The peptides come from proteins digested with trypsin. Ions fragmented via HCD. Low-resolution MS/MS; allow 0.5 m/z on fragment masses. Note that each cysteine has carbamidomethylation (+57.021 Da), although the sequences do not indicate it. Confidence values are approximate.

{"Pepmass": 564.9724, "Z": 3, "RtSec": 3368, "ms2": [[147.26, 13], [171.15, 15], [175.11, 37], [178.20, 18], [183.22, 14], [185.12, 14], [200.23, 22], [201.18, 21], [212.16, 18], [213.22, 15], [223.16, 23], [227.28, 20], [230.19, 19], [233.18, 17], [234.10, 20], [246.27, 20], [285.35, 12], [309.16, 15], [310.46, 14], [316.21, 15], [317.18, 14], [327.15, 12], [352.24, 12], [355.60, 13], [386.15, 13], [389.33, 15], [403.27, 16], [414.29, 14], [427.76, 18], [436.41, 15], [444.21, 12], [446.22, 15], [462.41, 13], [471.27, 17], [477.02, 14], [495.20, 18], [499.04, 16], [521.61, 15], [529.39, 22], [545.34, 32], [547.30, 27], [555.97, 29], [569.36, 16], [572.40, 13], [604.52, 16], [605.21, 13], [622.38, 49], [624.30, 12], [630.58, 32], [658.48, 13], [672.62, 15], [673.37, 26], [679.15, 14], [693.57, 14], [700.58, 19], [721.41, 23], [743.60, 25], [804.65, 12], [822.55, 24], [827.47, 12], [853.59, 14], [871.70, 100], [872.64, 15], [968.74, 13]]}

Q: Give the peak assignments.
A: 175.11 [y1 +R] | 246.27 [y2 +A] | 446.22 [y4 +AE] | 545.34 [y5 +V] | 673.37 [y6 +Q] | 871.70 [y8 +PT] | 436.41 [y8++] | 693.57 [y13++] | 622.38 [b6] | 721.41 [b7 +V] | 822.55 [b8 +T] | 624.30 [b12++] | 233.18 [b2-H2O] | 223.16 [a2] | 872.64 [y8 M+1]

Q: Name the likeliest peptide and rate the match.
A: HIGLSNVTPTQVAEAR [very high]

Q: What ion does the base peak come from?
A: Ion: y8. m/z: 871.70. Corresponds to the last 8 residues (PTQVAEAR), charge 1+.

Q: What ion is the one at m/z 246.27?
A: The ion y2 gives the peak at m/z 246.27; it corresponds to the last 2 residues (AR), charge 1+.

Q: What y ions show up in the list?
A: y1, y2, y4, y5, y6, y8 and y13.

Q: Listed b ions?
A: b6, b7, b8 and b12.